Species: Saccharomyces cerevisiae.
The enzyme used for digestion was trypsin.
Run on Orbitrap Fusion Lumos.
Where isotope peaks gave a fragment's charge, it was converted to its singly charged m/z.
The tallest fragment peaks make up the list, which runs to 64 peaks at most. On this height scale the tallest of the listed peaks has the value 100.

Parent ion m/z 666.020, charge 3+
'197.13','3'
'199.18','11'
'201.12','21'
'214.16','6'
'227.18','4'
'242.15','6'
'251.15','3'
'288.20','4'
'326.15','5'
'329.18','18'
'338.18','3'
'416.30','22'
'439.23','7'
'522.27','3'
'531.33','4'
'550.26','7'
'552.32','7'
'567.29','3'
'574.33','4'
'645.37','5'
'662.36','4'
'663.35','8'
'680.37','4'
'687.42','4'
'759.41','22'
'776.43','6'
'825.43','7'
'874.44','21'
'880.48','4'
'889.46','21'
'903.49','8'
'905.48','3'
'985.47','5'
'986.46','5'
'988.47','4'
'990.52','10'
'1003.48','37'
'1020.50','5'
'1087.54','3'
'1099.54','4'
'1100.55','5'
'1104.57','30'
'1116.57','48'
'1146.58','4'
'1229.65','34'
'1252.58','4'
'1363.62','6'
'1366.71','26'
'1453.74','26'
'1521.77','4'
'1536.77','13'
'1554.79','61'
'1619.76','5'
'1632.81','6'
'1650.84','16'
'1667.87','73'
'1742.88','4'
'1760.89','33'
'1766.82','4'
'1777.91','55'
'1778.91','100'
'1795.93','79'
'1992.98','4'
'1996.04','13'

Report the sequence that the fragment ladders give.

Charge 3+ and m/z 666.020 put the neutral mass of the precursor at 1995.038 Da.

y ions read from the C-terminal end; the starting point is water plus a proton (19.018):
y(n) 416.30: +397.28 = a gap, not read here
y(n) 531.33: +115.03 = D
y(n) 645.37: +114.04 = N
y(n) 759.41: +114.04 = N
y(n) 874.44: +115.03 = D
y(n) 1003.48: +129.04 = E
y(n) 1116.57: +113.09 = L/I
y(n) 1229.65: +113.08 = L/I
y(n) 1366.71: +137.06 = H
y(n) 1453.74: +87.03 = S
y(n) 1554.79: +101.05 = T
y(n) 1667.87: +113.08 = L/I
y(n) 1795.93: +128.06 = Q
From the final y ion to the whole peptide (MH+): 200.12 = a gap consistent with L/I + S, or T + V

b series read N-terminus first; origin at a proton (1.007):
b2 201.12: +200.11 = a gap consistent with L/I + S, or T + V
b3 329.18: +128.06 = Q

These steps get as far as <gap 200.11>QLTSHLLEDNND<gap 397.28>, leaving the gaps open. Read L as L or I.

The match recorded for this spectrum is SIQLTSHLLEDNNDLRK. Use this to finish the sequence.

- SI: calculated 200.116, observed 200.11
- LRK: calculated 397.280, observed 397.28
Peptide mass: 1995.039 Da (calculated).

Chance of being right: 99%
Peak assignments:
1778.91,y15-NH3
1795.93,y15
1667.87,y14
1554.79,y13
1777.91,y15-H2O
1116.57,y9
1003.48,y8
1229.65,y10
1366.71,y11
1453.74,y12
416.30,y3
759.41,y6
201.12,b2
889.46,y15-H2O++
874.44,y7
329.18,b3
1650.84,y14-NH3
1536.77,y13-H2O
1996.04,precursor
199.18,int LL-CO
825.43,y14-H2O++
439.23,int LTSH
214.16,int IQ-CO
242.15,int IQ
986.46,y8-NH3
645.37,y5
1100.55,y9-NH3 M+1
326.15,int TSH
985.47,y8-H2O
531.33,y4
227.18,int LL
1099.54,y9-NH3
338.18,int SHL
251.15,int HL